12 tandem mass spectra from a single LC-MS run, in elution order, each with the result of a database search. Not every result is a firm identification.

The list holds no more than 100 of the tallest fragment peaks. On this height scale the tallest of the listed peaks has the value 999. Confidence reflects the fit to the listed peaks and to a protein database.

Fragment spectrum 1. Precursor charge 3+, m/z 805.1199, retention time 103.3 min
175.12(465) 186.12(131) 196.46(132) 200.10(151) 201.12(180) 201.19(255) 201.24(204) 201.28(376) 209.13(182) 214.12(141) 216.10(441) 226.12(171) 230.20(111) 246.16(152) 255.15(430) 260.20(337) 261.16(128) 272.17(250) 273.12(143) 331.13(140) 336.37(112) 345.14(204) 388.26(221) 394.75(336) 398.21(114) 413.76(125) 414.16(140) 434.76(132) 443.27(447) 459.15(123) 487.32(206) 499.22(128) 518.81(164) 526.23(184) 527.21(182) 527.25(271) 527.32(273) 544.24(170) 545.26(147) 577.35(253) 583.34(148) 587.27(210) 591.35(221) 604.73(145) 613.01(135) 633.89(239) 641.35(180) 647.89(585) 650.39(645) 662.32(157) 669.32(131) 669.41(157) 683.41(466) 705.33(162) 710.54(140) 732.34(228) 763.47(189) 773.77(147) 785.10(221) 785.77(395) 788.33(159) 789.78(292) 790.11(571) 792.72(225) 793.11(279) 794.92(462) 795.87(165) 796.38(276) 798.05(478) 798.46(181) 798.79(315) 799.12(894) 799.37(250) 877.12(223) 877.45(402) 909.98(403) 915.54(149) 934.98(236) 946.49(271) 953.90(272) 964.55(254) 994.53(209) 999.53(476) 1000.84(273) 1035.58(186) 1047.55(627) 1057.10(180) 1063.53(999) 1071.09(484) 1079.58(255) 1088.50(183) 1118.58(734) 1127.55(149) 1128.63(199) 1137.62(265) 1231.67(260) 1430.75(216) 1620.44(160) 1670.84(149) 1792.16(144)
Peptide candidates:
#1 IRRPAPPPPAQLATSNTTSLAPR via the M+1 peak - firm, 99%
Ions assigned: 175.12 y1 +R | 272.17 y2 +P | 946.49 y9 | 1047.55 y10 +T | 1118.58 y11 +A | 1231.67 y12 +L | 909.98 y18++ | 394.75 b7++ | 443.27 b8++ +P | 527.32 b10++ +PA | 591.35 b11++ +Q | 647.89 b12++ +L | 683.41 b13++ +A | 1035.58 b20++ | 1071.09 b21++ +A | 255.15 y2-NH3 | 577.35 b5-NH3 | 434.76 b8-NH3++ | 518.81 b10-NH3++ | 798.79 parent-H2O+++ | 799.12 parent-NH3+++

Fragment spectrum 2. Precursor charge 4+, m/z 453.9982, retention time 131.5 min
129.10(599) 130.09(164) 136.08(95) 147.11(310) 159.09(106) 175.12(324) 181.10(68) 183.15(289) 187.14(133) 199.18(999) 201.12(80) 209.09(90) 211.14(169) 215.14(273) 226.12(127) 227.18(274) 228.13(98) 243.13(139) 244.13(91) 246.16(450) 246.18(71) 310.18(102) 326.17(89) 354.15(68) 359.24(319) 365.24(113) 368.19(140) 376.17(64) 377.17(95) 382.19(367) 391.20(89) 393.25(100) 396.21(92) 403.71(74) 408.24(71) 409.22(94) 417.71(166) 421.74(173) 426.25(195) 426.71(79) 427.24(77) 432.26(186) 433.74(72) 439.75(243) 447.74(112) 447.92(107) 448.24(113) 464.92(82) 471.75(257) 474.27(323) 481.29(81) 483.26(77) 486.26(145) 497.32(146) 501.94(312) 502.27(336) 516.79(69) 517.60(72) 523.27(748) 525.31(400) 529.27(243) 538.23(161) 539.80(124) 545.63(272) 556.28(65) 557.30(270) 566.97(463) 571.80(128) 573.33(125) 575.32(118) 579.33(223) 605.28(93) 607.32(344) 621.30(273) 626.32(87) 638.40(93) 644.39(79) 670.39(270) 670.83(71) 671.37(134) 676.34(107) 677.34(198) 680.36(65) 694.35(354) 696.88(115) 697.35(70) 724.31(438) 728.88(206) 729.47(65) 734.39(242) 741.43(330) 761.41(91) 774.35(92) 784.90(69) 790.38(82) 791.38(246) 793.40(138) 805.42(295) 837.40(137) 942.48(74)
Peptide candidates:
#1 LIEDKASIHALM[Oxidation]DLAR via the M+1 peak - firm, 99%
Ions assigned: 175.12 y1 +R | 246.16 y2 +A | 359.24 y3 +L | 474.27 y4 +D | 621.30 y5 +M[Oxidation] | 734.39 y6 +L | 805.42 y7 +A | 942.48 y8 +H | 471.75 y8++ | 571.80 y10++ +SI | 607.32 y11++ +A | 671.37 y12++ +K | 447.92 y12+++ | 728.88 y13++ +D | 486.26 y13+++ | 793.40 y14++ +E | 529.27 y14+++ | 566.97 y15+++ +I | 227.18 b2 +LI | 539.80 b10++ | 557.30 y5-CH4SO | 670.39 y6-CH4SO | 741.43 y7-CH4SO | 439.75 y8-CH4SO++ | 575.32 y11-CH4SO++ | 696.88 y13-CH4SO++ | 761.41 y14-CH4SO++ | 199.18 a2 | 409.22 internal-ASIH

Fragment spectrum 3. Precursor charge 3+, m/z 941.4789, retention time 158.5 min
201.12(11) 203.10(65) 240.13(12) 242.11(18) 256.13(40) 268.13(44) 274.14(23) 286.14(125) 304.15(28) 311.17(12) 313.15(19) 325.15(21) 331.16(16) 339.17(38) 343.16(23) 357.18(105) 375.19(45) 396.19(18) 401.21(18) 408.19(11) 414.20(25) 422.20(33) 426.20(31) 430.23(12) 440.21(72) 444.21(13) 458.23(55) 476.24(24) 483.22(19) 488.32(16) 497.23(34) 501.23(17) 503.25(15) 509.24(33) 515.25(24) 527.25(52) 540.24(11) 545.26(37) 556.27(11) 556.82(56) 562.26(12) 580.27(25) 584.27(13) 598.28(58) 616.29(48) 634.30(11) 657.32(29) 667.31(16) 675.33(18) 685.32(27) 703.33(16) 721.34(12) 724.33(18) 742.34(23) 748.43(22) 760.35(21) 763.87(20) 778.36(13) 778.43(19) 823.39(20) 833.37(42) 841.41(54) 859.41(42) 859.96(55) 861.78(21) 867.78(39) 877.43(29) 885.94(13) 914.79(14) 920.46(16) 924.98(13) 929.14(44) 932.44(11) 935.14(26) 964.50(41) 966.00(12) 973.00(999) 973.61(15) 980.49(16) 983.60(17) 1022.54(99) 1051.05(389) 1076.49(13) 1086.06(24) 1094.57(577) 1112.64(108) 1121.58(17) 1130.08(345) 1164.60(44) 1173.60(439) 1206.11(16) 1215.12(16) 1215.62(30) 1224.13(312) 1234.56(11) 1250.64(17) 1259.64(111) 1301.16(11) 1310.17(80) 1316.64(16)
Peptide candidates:
#1 TTTATSASGVPEYNTLDEPIRETVLR via the M+1 peak - firm, 99%
Ions assigned: 488.32 y4 | 983.60 y8 | 1112.64 y9 +E | 556.82 y9++ | 778.43 y13++ | 859.96 y14++ +Y | 973.00 y16++ +PE | 1022.54 y17++ +V | 1051.05 y18++ +G | 1094.57 y19++ +S | 1130.08 y20++ +A | 1173.60 y21++ +S | 1224.13 y22++ +T | 1259.64 y23++ +A | 1310.17 y24++ +T | 203.10 b2 +TT | 304.15 b3 +T | 375.19 b4 +A | 476.24 b5 +T | 634.30 b7 +SA | 721.34 b8 +S | 778.36 b9 +G | 877.43 b10 +V | 964.50 y16-NH3++ | 1086.06 y19-NH3++ | 1121.58 y20-NH3++ | 1164.60 y21-H2O++ | 1215.12 y22-H2O++ | 1215.62 y22-NH3++ | 1250.64 y23-H2O++ | 1301.16 y24-H2O++ | 286.14 b3-H2O | 357.18 b4-H2O | 458.23 b5-H2O | 545.26 b6-H2O | 616.29 b7-H2O | 703.33 b8-H2O | 760.35 b9-H2O | 859.41 b10-H2O | 935.14 parent-H2O+++ | 201.12 internal-TV | 256.13 internal-TTA-H2O | 274.14 internal-TTA | 331.16 internal-ATSA | 444.21 internal-NTLD

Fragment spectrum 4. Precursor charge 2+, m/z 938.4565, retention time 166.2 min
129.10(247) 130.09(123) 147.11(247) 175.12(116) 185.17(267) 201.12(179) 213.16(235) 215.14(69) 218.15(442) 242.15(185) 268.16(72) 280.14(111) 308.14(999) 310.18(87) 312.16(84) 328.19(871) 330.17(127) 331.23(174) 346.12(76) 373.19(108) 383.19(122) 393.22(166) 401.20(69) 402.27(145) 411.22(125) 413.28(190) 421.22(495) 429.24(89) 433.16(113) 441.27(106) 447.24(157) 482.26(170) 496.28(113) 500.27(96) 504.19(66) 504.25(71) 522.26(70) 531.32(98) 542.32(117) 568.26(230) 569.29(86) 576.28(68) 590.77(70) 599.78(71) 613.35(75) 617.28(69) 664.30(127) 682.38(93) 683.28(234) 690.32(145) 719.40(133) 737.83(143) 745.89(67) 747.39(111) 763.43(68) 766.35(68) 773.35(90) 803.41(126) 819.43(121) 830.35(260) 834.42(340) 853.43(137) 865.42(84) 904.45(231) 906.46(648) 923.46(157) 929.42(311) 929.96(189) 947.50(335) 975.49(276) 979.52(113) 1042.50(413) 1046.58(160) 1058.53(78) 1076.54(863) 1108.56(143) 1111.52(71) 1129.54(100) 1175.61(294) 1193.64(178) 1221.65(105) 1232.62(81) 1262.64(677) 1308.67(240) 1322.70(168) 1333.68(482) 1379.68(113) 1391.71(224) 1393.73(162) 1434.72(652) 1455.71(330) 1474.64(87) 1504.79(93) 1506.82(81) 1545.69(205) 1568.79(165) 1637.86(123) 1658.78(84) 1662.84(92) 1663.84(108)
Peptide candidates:
#1 [Delta:H(2)C(2)]-SGHIM[Oxidation]DFVISSEEAIAK - fair, 75%
Ions assigned: 147.11 y1 +K | 218.15 y2 +A | 331.23 y3 +I | 402.27 y4 +A | 531.32 y5 +E | 747.39 y7 +SE | 834.42 y8 +S | 947.50 y9 +I | 1046.58 y10 +V | 1193.64 y11 +F | 1308.67 y12 +D | 1455.71 y13 +M[Oxidation] | 1568.79 y14 +I | 853.43 y15++ +H | 308.14 b3 +[Delta:H(2)C(2)]-SGH | 421.22 b4 +I | 568.26 b5 +M[Oxidation] | 683.28 b6 +D | 830.35 b7 +F | 929.42 b8 +V | 1042.50 b9 +I | 1129.54 b10 +S | 1474.64 b13 +SEE | 737.83 b13++ | 1545.69 b14 +A | 773.35 b14++ | 1658.78 b15 +I | 129.10 y1-H2O | 130.09 y1-NH3 | 201.12 y2-NH3 | 1391.71 y13-CH4SO | 1504.79 y14-CH4SO | 504.25 b5-CH4SO | 766.35 b7-CH4SO | 865.42 b8-CH4SO | 1111.52 b10-H2O | 599.78 b11-H2O++ | 664.30 b12-H2O++ | 280.14 a3 | 393.22 a4 | 906.46 parent-CH4SO++ | 185.17 internal-VI-CO | 213.16 internal-VI | 346.12 internal-SEE | 433.16 internal-SSEE

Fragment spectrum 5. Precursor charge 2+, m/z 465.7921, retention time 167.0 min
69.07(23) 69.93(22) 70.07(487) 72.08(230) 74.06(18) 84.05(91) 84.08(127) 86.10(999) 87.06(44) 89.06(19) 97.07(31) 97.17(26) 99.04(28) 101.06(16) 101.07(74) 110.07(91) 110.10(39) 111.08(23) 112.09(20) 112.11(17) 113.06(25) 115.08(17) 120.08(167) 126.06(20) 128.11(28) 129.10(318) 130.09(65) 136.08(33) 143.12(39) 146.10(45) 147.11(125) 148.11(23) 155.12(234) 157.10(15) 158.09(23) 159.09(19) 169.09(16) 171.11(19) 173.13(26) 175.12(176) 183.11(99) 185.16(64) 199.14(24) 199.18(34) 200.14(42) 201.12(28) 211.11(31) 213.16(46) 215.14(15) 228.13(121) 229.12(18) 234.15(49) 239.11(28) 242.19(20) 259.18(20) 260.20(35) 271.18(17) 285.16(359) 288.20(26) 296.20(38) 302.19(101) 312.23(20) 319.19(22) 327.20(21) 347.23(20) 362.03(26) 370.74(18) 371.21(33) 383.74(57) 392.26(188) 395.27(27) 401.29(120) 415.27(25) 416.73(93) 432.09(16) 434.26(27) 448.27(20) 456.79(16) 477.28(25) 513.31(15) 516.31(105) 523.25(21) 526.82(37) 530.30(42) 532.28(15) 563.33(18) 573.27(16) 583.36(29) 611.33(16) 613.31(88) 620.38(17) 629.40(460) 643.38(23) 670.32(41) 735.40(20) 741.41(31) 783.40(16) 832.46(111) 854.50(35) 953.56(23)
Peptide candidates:
#1 [Delta:H(2)C(2)]-FKLDIIR - tentative, 60%
Ions assigned: 175.12 y1 +R | 288.20 y2 +I | 401.29 y3 +I | 516.31 y4 +D | 629.40 y5 +L | 302.19 b2 +[Delta:H(2)C(2)]-FK | 415.27 b3 +L | 530.30 b4 +D | 643.38 b5 +I | 158.09 y1-NH3 | 271.18 y2-NH3 | 370.74 y6-NH3++ | 285.16 b2-NH3 | 146.10 a1 | 456.79 parent-H2O++ | 84.08 K-NH3 immonium | 86.10 L/I immonium | 112.09 R-NH3 immonium | 120.08 F immonium

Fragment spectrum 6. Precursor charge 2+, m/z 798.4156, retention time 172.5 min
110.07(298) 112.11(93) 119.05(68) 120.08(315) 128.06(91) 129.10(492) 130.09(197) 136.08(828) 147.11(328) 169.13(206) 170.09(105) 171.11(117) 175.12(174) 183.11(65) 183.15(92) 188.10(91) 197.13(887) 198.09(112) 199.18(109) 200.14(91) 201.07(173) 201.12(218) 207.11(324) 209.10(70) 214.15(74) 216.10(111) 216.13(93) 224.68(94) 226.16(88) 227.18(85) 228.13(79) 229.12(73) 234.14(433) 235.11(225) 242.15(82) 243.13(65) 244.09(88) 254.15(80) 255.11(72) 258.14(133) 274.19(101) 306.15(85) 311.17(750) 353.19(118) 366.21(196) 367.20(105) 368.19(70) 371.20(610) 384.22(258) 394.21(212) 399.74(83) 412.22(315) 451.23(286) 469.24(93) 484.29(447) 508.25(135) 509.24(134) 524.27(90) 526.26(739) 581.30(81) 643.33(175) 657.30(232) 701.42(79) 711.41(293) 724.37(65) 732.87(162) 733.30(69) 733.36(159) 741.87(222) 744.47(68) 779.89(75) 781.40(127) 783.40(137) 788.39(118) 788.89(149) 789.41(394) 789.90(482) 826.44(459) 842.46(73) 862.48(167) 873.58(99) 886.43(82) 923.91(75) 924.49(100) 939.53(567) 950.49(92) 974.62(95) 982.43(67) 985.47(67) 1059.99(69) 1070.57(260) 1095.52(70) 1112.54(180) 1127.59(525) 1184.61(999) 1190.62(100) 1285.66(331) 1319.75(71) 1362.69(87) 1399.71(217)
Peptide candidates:
#1 [Delta:H(2)C(2)]-IGNTGGMLDNILHSK - speculative, 30%
Ions assigned: 147.11 y1 +K | 234.14 y2 +S | 371.20 y3 +H | 484.29 y4 +L | 711.41 y6 +NI | 826.44 y7 +D | 939.53 y8 +L | 1070.57 y9 +M | 1127.59 y10 +G | 1184.61 y11 +G | 1285.66 y12 +T | 643.33 y12++ | 1399.71 y13 +N | 197.13 b2 +[Delta:H(2)C(2)]-IG | 311.17 b3 +N | 412.22 b4 +T | 469.24 b5 +G | 526.26 b6 +G | 657.30 b7 +M | 1112.54 b11 | 1362.69 b13 +LH | 129.10 y1-H2O | 130.09 y1-NH3 | 216.13 y2-H2O | 353.19 y3-H2O | 394.21 b4-H2O | 451.23 b5-H2O | 508.25 b6-H2O | 509.24 b6-NH3 | 982.43 b10-NH3 | 1095.52 b11-NH3 | 112.11 a1 | 169.13 a2 | 384.22 a4 | 789.41 parent-H2O++ | 789.90 parent-NH3++ | 188.10 internal-NT-CO | 198.09 internal-NT-H2O | 199.18 internal-IL-CO | 200.14 internal-NI-CO | 201.12 internal-LD-CO | 216.10 internal-NT | 227.18 internal-IL | 228.13 internal-NI | 229.12 internal-LD | 110.07 H immonium

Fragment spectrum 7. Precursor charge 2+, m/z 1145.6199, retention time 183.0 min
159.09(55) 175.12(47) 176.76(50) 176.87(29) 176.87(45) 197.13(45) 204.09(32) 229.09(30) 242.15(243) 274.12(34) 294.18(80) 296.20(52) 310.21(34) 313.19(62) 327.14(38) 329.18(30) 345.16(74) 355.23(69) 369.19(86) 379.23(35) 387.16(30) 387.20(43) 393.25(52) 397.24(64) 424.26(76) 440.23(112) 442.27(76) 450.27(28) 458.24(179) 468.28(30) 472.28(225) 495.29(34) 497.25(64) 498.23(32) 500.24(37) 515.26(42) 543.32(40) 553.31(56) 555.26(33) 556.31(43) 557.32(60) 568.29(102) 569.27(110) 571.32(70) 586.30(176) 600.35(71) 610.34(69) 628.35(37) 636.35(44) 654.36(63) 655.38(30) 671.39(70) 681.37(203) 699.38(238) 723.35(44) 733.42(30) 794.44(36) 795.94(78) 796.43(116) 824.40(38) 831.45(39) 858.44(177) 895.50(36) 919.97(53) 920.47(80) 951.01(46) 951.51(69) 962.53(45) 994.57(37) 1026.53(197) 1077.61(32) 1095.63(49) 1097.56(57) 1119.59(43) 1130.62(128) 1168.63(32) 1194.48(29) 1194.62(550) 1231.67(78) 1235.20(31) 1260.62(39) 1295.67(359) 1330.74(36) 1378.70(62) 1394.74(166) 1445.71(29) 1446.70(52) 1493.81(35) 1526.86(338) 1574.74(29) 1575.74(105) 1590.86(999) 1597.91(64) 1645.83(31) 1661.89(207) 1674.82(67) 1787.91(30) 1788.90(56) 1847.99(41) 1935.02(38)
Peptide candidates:
#1 LQISWAPVVTPAPAPM[Oxidation]AAPVEK via the M+1 peak - firm, 99%
Ions assigned: 472.28 y4 | 543.32 y5 +A | 858.44 y8 +PM[Oxidation]A | 1026.53 y10 +PA | 1097.56 y11 +A | 1194.62 y12 +P | 1295.67 y13 +T | 1394.74 y14 +V | 1493.81 y15 +V | 1590.86 y16 +P | 795.94 y16++ | 1661.89 y17 +A | 831.45 y17++ | 1935.02 y19 +SW | 242.15 b2 +LQ | 355.23 b3 +I | 442.27 b4 +S | 628.35 b5 +W | 699.38 b6 +A | 796.43 b7 +P | 895.50 b8 +V | 994.57 b9 +V | 1095.63 b10 +T | 794.44 y8-CH4SO | 962.53 y10-CH4SO | 1130.62 y12-CH4SO | 1231.67 y13-CH4SO | 1330.74 y14-CH4SO | 1526.86 y16-CH4SO | 424.26 b4-H2O | 610.34 b5-H2O | 681.37 b6-H2O | 1077.61 b10-H2O | 600.35 a5 | 671.39 a6 | 197.13 internal-PV | 274.12 internal-SW | 296.20 internal-PVV | 327.14 internal-SWA-H2O | 329.18 internal-QIS | 345.16 internal-SWA | 369.19 internal-ISW-H2O | 387.20 internal-ISW | 397.24 internal-PVVT | 458.24 internal-ISWA | 515.26 internal-QISW | 555.26 internal-PAPM[Oxidation]AA | 159.09 W immonium

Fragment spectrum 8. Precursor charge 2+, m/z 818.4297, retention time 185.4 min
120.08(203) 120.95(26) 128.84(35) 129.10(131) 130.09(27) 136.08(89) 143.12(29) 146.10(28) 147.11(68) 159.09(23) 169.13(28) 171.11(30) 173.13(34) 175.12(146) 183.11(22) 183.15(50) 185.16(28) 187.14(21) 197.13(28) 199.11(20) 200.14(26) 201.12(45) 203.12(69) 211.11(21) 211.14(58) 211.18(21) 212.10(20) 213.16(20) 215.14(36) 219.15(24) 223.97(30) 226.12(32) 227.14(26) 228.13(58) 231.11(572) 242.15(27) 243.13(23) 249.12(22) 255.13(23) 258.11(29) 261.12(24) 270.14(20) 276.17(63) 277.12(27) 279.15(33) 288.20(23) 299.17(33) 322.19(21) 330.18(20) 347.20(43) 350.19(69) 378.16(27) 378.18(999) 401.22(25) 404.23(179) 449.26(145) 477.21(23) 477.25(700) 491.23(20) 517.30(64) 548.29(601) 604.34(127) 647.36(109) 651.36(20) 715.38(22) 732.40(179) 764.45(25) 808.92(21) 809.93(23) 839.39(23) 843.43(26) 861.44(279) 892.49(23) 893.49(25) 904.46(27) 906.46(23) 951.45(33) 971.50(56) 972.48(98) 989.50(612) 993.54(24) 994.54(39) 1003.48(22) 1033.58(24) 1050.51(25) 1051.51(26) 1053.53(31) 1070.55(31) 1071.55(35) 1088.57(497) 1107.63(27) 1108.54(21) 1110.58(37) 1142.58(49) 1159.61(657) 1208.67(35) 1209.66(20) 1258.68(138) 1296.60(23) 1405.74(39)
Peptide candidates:
#1 [Delta:H(2)C(2)]-FGFVAVQEQSLGATR - good, 90%
Ions assigned: 175.12 y1 +R | 276.17 y2 +T | 347.20 y3 +A | 404.23 y4 +G | 604.34 y6 +SL | 732.40 y7 +Q | 861.44 y8 +E | 989.50 y9 +Q | 1088.57 y10 +V | 1159.61 y11 +A | 1258.68 y12 +V | 1405.74 y13 +F | 231.11 b2 +[Delta:H(2)C(2)]-FG | 378.18 b3 +F | 477.25 b4 +V | 548.29 b5 +A | 647.36 b6 +V | 904.46 b8 +QE | 715.38 y7-NH3 | 843.43 y8-H2O | 971.50 y9-H2O | 972.48 y9-NH3 | 1070.55 y10-H2O | 1071.55 y10-NH3 | 1142.58 y11-NH3 | 146.10 a1 | 203.12 a2 | 350.19 a3 | 449.26 a4 | 143.12 internal-VA-CO | 171.11 internal-VA | 173.13 internal-SL-CO | 183.11 internal-SL-H2O | 200.14 internal-VQ-CO | 201.12 internal-SL | 228.13 internal-VQ | 242.15 internal-LGA | 258.11 internal-QE | 299.17 internal-AVQ | 120.08 F immonium

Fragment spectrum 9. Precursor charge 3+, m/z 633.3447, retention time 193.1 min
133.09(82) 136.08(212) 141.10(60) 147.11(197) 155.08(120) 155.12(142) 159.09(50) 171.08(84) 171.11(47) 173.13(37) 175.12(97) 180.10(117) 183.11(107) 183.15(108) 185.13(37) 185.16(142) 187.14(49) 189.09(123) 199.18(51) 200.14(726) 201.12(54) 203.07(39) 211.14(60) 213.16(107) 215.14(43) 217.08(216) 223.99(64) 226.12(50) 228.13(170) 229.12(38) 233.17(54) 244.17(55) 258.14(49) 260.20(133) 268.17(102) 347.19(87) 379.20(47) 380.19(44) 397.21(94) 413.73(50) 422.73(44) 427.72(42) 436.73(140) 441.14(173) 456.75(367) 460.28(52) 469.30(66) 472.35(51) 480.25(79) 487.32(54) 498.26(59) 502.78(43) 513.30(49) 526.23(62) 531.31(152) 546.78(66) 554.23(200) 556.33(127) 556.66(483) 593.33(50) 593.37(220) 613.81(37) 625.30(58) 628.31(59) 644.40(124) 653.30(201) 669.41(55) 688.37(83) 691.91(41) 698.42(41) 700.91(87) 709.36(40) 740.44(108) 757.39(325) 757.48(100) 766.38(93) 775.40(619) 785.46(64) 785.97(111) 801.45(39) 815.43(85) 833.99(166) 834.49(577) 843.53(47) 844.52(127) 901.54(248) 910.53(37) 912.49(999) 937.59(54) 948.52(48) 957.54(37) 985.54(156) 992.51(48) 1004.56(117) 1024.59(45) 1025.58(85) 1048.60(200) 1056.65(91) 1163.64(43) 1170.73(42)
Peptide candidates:
#1 KPFTVDSPLPC[Nethylmaleimide]DLVIK via the M+1 peak - firm, 99%
Ions assigned: 147.11 y1 +K | 260.20 y2 +I | 472.35 y4 +LV | 815.43 y6 +C[Nethylmaleimide]D | 912.49 y7 +P | 456.75 y7++ | 688.37 b6 | 775.40 b7 +S | 436.73 b8++ +P | 985.54 b9 +L | 757.39 b7-H2O | 379.20 b7-H2O++ | 427.72 b8-H2O++ | 957.54 a9 | 441.14 internal-PC[Nethylmaleimide]D | 554.23 internal-LPC[Nethylmaleimide]D | 653.30 internal-PC[Nethylmaleimide]DLV | 766.38 internal-PC[Nethylmaleimide]DLVI

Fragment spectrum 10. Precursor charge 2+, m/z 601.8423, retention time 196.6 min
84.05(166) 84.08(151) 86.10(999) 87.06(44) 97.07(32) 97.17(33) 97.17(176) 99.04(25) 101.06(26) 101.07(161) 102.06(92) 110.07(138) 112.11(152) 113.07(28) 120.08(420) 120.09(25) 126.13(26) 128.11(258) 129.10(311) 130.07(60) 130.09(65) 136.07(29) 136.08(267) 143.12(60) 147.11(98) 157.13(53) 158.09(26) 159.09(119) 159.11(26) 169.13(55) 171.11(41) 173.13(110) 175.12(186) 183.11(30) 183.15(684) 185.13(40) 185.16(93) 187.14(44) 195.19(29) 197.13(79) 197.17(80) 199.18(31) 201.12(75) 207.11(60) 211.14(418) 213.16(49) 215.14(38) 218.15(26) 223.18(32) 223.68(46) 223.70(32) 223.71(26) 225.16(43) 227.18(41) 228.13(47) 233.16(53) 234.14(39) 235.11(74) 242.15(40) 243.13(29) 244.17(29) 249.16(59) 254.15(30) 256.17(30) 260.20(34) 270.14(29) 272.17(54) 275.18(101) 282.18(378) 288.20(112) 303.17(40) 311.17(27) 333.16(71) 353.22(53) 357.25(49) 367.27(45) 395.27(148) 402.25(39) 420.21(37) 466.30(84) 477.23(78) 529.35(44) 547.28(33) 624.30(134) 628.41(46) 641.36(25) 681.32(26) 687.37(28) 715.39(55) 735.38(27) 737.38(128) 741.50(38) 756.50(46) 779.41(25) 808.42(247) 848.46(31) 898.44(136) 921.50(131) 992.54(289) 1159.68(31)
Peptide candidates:
#1 [Delta:H(2)C(2)]-ALALALFGGESK - good, 85%
Ions assigned: 147.11 y1 +K | 234.14 y2 +S | 420.21 y4 +GE | 477.23 y5 +G | 624.30 y6 +F | 737.38 y7 +L | 808.42 y8 +A | 921.50 y9 +L | 992.54 y10 +A | 211.14 b2 +[Delta:H(2)C(2)]-AL | 282.18 b3 +A | 395.27 b4 +L | 466.30 b5 +A | 129.10 y1-H2O | 130.09 y1-NH3 | 183.15 a2 | 367.27 a4 | 157.13 internal-LA-CO | 185.13 internal-LA | 256.17 internal-ALA | 84.05 E-H2O immonium | 84.08 K-NH3 immonium | 86.10 L/I immonium | 102.06 E immonium | 120.08 F immonium

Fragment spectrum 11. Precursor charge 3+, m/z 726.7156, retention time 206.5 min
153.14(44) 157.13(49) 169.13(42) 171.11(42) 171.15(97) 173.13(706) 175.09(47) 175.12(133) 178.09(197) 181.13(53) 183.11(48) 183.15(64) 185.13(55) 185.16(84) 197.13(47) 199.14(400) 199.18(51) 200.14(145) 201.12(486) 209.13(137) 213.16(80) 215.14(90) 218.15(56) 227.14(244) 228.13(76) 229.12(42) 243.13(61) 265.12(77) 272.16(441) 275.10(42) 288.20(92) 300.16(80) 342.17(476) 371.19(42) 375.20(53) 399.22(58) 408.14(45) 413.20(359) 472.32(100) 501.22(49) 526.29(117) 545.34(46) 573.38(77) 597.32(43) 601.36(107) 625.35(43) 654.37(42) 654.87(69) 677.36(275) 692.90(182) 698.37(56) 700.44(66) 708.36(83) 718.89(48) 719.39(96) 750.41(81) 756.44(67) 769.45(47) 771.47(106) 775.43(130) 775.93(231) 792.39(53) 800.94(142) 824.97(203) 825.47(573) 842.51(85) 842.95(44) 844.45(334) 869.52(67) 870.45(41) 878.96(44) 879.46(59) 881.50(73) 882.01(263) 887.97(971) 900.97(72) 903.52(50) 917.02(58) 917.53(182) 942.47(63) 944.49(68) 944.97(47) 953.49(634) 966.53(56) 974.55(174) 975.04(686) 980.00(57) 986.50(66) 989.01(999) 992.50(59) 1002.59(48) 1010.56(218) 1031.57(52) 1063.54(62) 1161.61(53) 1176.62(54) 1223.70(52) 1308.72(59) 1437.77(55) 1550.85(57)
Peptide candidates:
#1 SLAMSSTDTGRDLAAVEALIR via the M+1 peak - firm, 99%
Ions assigned: 175.12 y1 +R | 288.20 y2 +I | 472.32 y4 +AL | 601.36 y5 +E | 700.44 y6 +V | 771.47 y7 +A | 842.51 y8 +A | 692.90 y13++ | 750.41 y14++ +D | 800.94 y15++ +T | 844.45 y16++ +S | 887.97 y17++ +S | 953.49 y18++ +M | 989.01 y19++ +A | 201.12 b2 +SL | 272.16 b3 +A | 878.96 y17-H2O++ | 879.46 y17-NH3++ | 944.49 y18-H2O++ | 944.97 y18-NH3++ | 980.00 y19-H2O++ | 183.11 b2-H2O | 173.13 a2 | 157.13 internal-LA-CO | 171.11 internal-AV | 185.13 internal-LA | 229.12 internal-DL | 300.16 internal-DLA | 371.19 internal-DLAA

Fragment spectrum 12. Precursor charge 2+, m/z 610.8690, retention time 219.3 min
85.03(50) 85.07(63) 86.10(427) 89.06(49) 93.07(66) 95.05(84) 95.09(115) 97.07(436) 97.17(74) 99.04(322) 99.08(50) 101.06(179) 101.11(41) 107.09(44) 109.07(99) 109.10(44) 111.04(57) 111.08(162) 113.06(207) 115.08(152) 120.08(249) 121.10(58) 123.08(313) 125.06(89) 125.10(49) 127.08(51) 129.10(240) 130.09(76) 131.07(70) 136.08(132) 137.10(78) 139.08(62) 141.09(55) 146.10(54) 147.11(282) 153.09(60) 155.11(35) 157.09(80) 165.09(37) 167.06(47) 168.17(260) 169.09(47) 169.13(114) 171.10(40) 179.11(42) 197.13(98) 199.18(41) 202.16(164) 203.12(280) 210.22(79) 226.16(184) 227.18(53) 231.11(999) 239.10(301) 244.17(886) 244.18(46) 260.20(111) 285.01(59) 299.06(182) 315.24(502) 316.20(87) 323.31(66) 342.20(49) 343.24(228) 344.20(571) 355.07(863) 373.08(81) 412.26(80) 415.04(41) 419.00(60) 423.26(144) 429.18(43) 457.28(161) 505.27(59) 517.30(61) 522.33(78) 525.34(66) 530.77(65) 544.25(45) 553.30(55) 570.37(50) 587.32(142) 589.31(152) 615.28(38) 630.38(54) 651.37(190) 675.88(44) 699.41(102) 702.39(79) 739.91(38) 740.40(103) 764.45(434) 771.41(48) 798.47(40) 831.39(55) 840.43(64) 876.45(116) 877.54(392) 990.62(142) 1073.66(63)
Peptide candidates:
#1 [Delta:H(2)C(2)]-FGLLLEVYLK - fair, 75%
Ions assigned: 147.11 y1 +K | 260.20 y2 +L | 423.26 y3 +Y | 522.33 y4 +V | 651.37 y5 +E | 764.45 y6 +L | 877.54 y7 +L | 990.62 y8 +L | 231.11 b2 +[Delta:H(2)C(2)]-FG | 344.20 b3 +L | 457.28 b4 +L | 570.37 b5 +L | 699.41 b6 +E | 798.47 b7 +V | 129.10 y1-H2O | 130.09 y1-NH3 | 146.10 a1 | 203.12 a2 | 316.20 a3 | 342.20 internal-LEV | 505.27 internal-LEVY | 86.10 L/I immonium | 101.11 K immonium | 120.08 F immonium | 136.08 Y immonium

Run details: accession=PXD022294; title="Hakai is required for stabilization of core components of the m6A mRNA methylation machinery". Organism(s): Drosophila melanogaster. The sample: strain: S2R+; material: cells; genotype: control knockdown (lacZ dsRNA). The digest was prepared with trypsin. Fragmentation: HCD; instrument: Q Exactive Plus.